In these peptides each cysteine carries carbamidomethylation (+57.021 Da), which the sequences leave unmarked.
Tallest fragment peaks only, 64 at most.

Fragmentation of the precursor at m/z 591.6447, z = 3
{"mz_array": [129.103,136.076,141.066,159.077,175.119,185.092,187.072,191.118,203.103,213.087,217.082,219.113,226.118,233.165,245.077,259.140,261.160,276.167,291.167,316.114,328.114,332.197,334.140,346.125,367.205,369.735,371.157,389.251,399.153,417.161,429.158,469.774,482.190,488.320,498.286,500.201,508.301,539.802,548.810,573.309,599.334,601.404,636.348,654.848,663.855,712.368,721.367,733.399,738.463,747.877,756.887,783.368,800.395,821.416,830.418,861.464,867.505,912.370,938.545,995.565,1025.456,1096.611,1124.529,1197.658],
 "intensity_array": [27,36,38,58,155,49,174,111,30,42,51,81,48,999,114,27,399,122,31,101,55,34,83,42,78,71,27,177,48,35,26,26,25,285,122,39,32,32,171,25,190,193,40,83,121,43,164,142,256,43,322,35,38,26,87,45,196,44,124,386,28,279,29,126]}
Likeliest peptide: IFADETTGAEHIVLTR
Match confidence: 0.99
PTMs: none
Elemental formula: C78H125N21O26
Intensity explained: 88%
Protein match: 3,4-dihydroxy-2-butanone 4-phosphate synthase (ribB, A1B2B1)
Taxon: Paracoccus denitrificans
Fragment assignments:
141.066,int TG-H2O
159.077,int TG
175.119,y1
185.092,int TT-H2O
187.072,int AD
191.118,int FA-CO
203.103,int TT
217.082,int DE-CO
219.113,int FA
233.165,a2
245.077,int DE
259.140,y2-NH3
261.160,b2
276.167,y2
316.114,int ADE
328.114,int DET-H2O
332.197,b3
334.140,int FAD
346.125,int DET
369.735,y6++
389.251,y3
417.161,int ADET
469.774,y8++
488.320,y4
498.286,y9++
539.802,y10-H2O++
548.810,y10++
599.334,y11++
601.404,y5
654.848,y12-H2O++
663.855,y12++
712.368,y13-H2O++
721.367,y13++
738.463,y6
747.877,y14-H2O++
756.887,y14++
821.416,y15-H2O++
830.418,y15++
867.505,y7
938.545,y8
995.565,y9
1096.611,y10
1197.658,y11

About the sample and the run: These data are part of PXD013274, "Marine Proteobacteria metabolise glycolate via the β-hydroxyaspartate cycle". Taxonomy: Paracoccus denitrificans PD1222. Recorded for this sample: strain: PD1222; material: cells; time: mid-exponential phase; extract: SDS lysate, tryptic peptides (SP3). Digestion enzyme: trypsin. Mass spectrometer used: Q Exactive.